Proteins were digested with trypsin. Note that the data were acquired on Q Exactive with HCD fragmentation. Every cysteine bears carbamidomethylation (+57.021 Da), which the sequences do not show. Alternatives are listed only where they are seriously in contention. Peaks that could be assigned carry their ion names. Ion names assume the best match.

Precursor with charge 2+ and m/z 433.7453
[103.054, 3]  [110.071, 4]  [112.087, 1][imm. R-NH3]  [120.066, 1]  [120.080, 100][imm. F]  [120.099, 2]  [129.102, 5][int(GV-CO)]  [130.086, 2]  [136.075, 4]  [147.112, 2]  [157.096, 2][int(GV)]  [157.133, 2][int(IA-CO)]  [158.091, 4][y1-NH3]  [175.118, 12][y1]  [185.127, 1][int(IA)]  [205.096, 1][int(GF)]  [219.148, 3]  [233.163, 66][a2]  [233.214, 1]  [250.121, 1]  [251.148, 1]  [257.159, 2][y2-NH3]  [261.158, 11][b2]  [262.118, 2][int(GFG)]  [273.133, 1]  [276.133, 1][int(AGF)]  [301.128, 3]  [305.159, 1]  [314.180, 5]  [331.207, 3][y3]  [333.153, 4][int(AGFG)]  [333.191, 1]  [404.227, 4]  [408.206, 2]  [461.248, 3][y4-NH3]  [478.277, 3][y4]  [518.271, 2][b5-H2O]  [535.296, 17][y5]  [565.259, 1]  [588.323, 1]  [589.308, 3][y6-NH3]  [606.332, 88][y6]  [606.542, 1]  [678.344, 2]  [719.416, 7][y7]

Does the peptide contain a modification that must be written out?
Modifications to report: none.

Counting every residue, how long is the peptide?
Peptide length = 8 residues.

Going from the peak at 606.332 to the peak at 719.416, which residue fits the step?
The spacing of 113.084 matches leucine or isoleucine (L/I), whose residue mass is 113.084.

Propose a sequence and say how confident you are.
FIAGFGVR
Probability: 0.99
Next best: none

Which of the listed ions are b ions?
b2.

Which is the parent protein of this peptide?
BPI fold-containing family B member 2 (BPIFB2, Q8N4F0, Homo sapiens), residues 83 to 90.

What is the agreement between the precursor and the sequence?
Using the theoretical m/z of 433.7478, one obtains an error of -5.7 ppm.

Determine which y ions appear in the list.
y1, y3, y4, y5, y6 and y7.